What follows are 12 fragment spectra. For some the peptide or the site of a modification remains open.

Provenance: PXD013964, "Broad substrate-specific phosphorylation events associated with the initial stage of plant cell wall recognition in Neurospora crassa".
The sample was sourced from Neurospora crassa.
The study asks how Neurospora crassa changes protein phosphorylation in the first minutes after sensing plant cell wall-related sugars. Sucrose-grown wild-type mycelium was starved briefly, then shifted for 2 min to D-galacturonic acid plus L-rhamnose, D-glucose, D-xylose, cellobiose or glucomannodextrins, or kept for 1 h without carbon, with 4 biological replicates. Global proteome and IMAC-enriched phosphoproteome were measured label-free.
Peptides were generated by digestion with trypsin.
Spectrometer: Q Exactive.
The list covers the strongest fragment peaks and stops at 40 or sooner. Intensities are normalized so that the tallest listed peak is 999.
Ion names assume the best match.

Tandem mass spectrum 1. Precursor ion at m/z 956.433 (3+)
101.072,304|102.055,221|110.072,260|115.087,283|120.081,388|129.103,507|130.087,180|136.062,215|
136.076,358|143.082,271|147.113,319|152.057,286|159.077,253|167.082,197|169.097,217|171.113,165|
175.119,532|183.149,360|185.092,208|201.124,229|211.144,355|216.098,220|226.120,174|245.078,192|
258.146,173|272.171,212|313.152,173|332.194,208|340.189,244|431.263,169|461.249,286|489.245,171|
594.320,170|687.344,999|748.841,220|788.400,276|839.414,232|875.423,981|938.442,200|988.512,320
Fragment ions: 101.072: immonium Q | 102.055: immonium E | 175.119: y1 | 216.098: int SGA | 258.146: int IGS | 313.152: int PSQ | 340.189: int PIE | 461.249: y5 | 687.344: y7 | 788.400: y8 | 875.423: y9 | 988.512: y10
Proposed peptides:
#1 GC[+57.0215]GTNNPIEIGSSLS[+79.9663]PSQISTPESGAAR, 0.30
#2 GC[+57.0215]GTNNPIEIGSSLSPS[+79.9663]QISTPESGAAR, 0.15
#3 GC[+57.0215]GT[+79.9663]NNPIEIGSSLSPSQISTPESGAAR, 0.05
The peaks do not settle the modification site.

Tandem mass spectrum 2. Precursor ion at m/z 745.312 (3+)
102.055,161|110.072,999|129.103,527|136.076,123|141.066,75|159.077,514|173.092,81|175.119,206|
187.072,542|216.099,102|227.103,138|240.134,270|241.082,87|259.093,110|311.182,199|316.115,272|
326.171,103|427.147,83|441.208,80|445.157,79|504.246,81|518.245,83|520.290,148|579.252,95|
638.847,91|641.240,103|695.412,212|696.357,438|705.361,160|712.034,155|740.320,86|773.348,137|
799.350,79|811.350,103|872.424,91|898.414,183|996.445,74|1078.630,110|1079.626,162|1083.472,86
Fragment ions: 102.055: immonium E | 110.072: immonium H | 159.077: a2 | 187.072: b2 | 216.099: int GSA | 316.115: b3 | 326.171: int PEV | 427.147: b4-H2O | 441.208: y4 | 445.157: b4 | 518.245: b9²⁺ | 799.350: b7 | 898.414: b8
Proposed peptides:
#1 DAEEKPEVHSGSATTS[+79.9663]SHGEV, 0.20
#2 DAEEKPEVHSGSATTSS[+79.9663]HGEV, 0.15
#3 DAEEKPEVHSGSAT[+79.9663]TSSHGEV, 0.15
#4 DAEEKPEVHSGSATT[+79.9663]SSHGEV, 0.15
The peaks do not settle the modification site.

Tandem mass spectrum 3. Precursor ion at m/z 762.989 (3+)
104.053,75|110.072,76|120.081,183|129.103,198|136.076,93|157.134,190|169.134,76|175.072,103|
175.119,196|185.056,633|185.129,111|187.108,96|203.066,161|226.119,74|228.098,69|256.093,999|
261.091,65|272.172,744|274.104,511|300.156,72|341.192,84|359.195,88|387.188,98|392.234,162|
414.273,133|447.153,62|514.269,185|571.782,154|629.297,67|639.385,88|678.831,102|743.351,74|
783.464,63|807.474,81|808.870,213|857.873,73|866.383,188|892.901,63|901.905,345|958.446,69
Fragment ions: 104.053: immonium M | 157.134: int AI-CO | 175.072: a2 | 175.119: y1 | 185.056: b2-H2O | 185.129: int AI | 203.066: b2 | 256.093: b3-H2O | 261.091: int ME | 272.172: y2 | 274.104: b3 | 300.156: int IAD | 341.192: y3-H3PO4 | 359.195: a4 | 387.188: b4 | 392.234: y7-H3PO4²⁺ | 447.153: int ADME | 514.269: y9-H3PO4²⁺ | 571.782: y10-H3PO4²⁺ | 629.297: y11-H3PO4²⁺ | 678.831: y12-H3PO4²⁺ | 743.351: y13-H3PO4²⁺ | 783.464: y7-H3PO4 | 808.870: y14-H3PO4²⁺ | 866.383: y15-H3PO4²⁺ | 901.905: y16-H3PO4²⁺ | 958.446: y17-H3PO4²⁺
Proposed peptides:
#1 DSAIADMEVDDEDGTRKS[+79.9663]PR, 0.98

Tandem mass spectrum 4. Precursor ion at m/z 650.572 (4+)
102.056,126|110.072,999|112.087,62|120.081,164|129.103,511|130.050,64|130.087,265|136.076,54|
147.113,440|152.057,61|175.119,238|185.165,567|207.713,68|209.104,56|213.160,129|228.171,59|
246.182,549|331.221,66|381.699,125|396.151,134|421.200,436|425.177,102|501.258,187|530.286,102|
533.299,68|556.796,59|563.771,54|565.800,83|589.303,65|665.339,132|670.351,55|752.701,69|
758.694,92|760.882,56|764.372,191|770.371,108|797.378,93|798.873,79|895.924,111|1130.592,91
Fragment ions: 102.056: a1 | 110.072: immonium H | 112.087: immonium R-NH3 | 129.103: y1-H2O | 130.050: b1 | 130.087: y1-NH3 | 147.113: y1 | 209.104: int HA | 228.171: y2-H2O | 246.182: y2 | 381.699: b6²⁺ | 396.151: b3 | 425.177: int HATD | 530.286: b9²⁺ | 533.299: y5 | 556.796: b10-H2O²⁺ | 565.800: b10²⁺ | 665.339: b5 | 670.351: y6 | 760.882: b14-H3PO4²⁺ | 1130.592: b10
Proposed peptides:
#1 [+42.0106]-SEHLRPPISAPSHS[+79.9663]PTLHATDVK, 0.65
#2 [+42.0106]-SEHLRPPISAPS[+79.9663]HSPTLHATDVK, 0.25
#3 [+42.0106]-SEHLRPPISAPSHSPT[+79.9663]LHATDVK, 0.05
The peaks do not settle the modification site.

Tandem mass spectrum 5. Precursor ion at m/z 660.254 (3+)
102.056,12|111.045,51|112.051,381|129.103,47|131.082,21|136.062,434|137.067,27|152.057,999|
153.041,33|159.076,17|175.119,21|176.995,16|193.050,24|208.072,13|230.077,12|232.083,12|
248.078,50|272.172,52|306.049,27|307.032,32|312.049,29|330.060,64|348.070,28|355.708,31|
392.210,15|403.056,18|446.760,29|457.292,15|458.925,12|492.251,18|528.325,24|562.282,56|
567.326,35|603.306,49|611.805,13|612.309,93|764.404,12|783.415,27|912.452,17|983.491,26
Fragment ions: 102.056: immonium E | 131.082: a2 | 159.076: b2 | 175.119: y1 | 272.172: y2 | 392.210: y8-H3PO4²⁺ | 457.292: y4 | 492.251: y10-H3PO4²⁺ | 528.325: y5 | 783.415: y8-H3PO4 | 912.452: y9-H3PO4 | 983.491: y10-H3PO4
Proposed peptides:
#1 ASNDDES[+79.9663]VAEAS[+79.9663]DAGKPR, 0.65
#2 AS[+79.9663]NDDESVAEAS[+79.9663]DAGKPR, 0.20
The peaks do not settle the modification site.

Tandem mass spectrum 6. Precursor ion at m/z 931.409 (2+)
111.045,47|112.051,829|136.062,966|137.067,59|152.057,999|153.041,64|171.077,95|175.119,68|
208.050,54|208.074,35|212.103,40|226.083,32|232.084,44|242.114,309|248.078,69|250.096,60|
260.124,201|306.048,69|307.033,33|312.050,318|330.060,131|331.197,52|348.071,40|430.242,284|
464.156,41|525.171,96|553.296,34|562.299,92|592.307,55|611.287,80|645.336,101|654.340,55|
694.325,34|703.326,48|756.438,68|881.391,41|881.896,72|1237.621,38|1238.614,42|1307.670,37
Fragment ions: 171.077: b2-H2O | 175.119: y1 | 242.114: b3-H2O | 260.124: b3 | 430.242: y4 | 611.287: y12-H3PO4²⁺ | 703.326: y14-H3PO4²⁺ | 756.438: y7
Proposed peptides:
#1 TSAVPSS[+79.9663]TGAS[+79.9663]PTKPSAR, 0.40
#2 TSAVPSST[+79.9663]GAS[+79.9663]PTKPSAR, 0.30
#3 TSAVPS[+79.9663]STGAS[+79.9663]PTKPSAR, 0.10
#4 TSAVPSS[+79.9663]T[+79.9663]GASPTKPSAR, 0.05
The peaks do not settle the modification site.

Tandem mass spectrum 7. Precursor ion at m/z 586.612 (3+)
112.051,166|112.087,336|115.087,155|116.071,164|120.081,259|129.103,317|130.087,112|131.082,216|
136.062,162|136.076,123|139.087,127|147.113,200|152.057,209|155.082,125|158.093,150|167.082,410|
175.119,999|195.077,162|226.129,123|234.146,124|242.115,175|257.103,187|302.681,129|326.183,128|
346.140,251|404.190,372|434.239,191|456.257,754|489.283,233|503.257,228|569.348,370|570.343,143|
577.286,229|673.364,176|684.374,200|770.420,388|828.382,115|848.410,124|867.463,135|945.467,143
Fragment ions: 112.087: immonium R-NH3 | 158.093: y1-NH3 | 175.119: y1 | 404.190: y4 | 434.239: y9²⁺ | 503.257: y5 | 673.364: y7 | 770.420: y8 | 867.463: y9
Proposed peptides:
#1 GSLTNS[+79.9663]PGPPPGLVGGDR, 0.70
#2 GSLT[+79.9663]NSPGPPPGLVGGDR, 0.10
#3 GS[+79.9663]LTNSPGPPPGLVGGDR, 0.10
The peaks do not settle the modification site.

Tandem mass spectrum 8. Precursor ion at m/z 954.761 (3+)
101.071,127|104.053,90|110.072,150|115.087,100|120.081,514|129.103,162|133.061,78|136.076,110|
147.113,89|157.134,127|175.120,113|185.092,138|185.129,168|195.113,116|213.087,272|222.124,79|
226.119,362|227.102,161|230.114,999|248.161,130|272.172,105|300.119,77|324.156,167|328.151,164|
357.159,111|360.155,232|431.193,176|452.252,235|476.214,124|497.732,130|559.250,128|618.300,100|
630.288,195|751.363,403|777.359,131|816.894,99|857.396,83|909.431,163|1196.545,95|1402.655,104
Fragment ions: 101.071: immonium Q | 120.081: immonium F | 129.103: y1-H2O | 147.113: y1 | 185.092: a2 | 195.113: int PP | 213.087: b2 | 227.102: int PE | 248.161: y2 | 300.119: int PSD | 324.156: int PPE | 360.155: b3 | 431.193: b4 | 452.252: y4 | 559.250: b5 | 630.288: b6 | 751.363: y7 | 777.359: b7 | 816.894: y16²⁺ | 909.431: y9 | 1196.545: y12
Proposed peptides:
#1 DPFAQAFGQST[+79.9663]PPELSAEGTPSDGFTK, 0.60
#2 DPFAQAFGQS[+79.9663]TPPELSAEGTPSDGFTK, 0.30
The peaks do not settle the modification site.

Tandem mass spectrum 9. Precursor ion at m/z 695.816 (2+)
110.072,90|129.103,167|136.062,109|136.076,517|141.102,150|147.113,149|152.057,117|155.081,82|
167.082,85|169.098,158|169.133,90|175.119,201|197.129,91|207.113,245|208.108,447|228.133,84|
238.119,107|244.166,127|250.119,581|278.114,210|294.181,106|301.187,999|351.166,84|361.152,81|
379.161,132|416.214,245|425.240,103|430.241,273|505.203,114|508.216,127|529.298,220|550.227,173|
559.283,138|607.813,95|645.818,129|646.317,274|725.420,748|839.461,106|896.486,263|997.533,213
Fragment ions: 129.103: y1-H2O | 147.113: y1 | 244.166: y2 | 301.187: y3 | 416.214: y4 | 425.240: int PVLD | 529.298: y5 | 725.420: y7 | 839.461: y8 | 896.486: y9 | 997.533: y10
Proposed peptides:
#1 [+42.0106]-SS[+79.9663]PTGNPVLDGPK, 0.80
#2 [+42.0106]-S[+79.9663]SPTGNPVLDGPK, 0.20
The peaks do not settle the modification site.

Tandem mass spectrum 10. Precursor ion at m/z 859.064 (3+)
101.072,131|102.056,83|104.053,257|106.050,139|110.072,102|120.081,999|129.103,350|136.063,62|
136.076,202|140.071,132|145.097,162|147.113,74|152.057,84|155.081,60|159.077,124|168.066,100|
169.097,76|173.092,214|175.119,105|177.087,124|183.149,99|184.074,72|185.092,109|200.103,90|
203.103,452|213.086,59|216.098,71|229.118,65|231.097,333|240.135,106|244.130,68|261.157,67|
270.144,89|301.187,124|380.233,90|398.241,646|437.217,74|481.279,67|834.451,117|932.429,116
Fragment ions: 101.072: immonium Q | 102.056: immonium E | 104.053: immonium M | 120.081: immonium F | 129.103: y1-H2O | 136.076: immonium Y | 147.113: y1 | 155.081: int PG | 169.097: int PA | 203.103: a2 | 213.086: b2-H2O | 216.098: int SQ | 231.097: b2 | 240.135: int PAA | 301.187: y3 | 380.233: y4-H2O | 398.241: y4 | 481.279: y5-H3PO4 | 834.451: y9-H3PO4 | 932.429: y9
Proposed peptides:
#1 TEEGFMSQSIYEKLPAANT[+79.9663]PPGK, 0.90

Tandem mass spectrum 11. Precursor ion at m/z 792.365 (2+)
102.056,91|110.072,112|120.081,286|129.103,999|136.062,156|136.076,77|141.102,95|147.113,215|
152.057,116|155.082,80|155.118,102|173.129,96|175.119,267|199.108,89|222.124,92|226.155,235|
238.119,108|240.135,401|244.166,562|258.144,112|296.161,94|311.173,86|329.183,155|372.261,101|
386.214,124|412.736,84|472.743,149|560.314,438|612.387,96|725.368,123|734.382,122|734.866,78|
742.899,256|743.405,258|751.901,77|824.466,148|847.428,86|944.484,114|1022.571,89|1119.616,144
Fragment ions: 102.056: a1 | 129.103: y1-H2O | 147.113: y1 | 226.155: y2-H2O | 240.135: b2-H2O | 244.166: y2 | 258.144: b2 | 311.173: b3-H2O | 329.183: b3 | 372.261: y3
Proposed peptides:
#1 EKAT[+79.9663]SDEEIEKPK, 0.45
#2 EKATS[+79.9663]DEEIEKPK, 0.45
The peaks do not settle the modification site.

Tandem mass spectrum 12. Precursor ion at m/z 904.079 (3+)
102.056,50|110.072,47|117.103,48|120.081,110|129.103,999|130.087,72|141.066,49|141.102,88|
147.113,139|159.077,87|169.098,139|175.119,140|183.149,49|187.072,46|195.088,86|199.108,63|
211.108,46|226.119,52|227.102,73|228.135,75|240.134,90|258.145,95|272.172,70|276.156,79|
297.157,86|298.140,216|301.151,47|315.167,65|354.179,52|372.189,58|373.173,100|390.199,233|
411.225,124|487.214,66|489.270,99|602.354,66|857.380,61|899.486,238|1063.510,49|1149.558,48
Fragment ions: 102.056: immonium E | 129.103: y1-H2O | 130.087: y1-NH3 | 141.102: int PA-CO | 147.113: y1 | 159.077: a2 | 169.098: int PA | 187.072: b2 | 258.145: y2-H2O | 276.156: y2 | 297.157: b3-H2O | 298.140: b3-NH3 | 301.151: int KGD | 315.167: b3 | 354.179: b4-H2O | 372.189: b4 | 373.173: y3-NH3 | 390.199: y3 | 411.225: int PAEL | 487.214: b5 | 489.270: y4 | 602.354: y5 | 899.486: y8 | 1149.558: y23-H3PO4²⁺
Proposed peptides:
#1 GEKGDSSAGSRPDSAT[+79.9663]EVPAELVNEK, 0.25
#2 GEKGDSSAGSRPDS[+79.9663]ATEVPAELVNEK, 0.20
#3 GEKGDS[+79.9663]SAGSRPDSATEVPAELVNEK, 0.20
#4 GEKGDSS[+79.9663]AGSRPDSATEVPAELVNEK, 0.15
The peaks do not settle the modification site.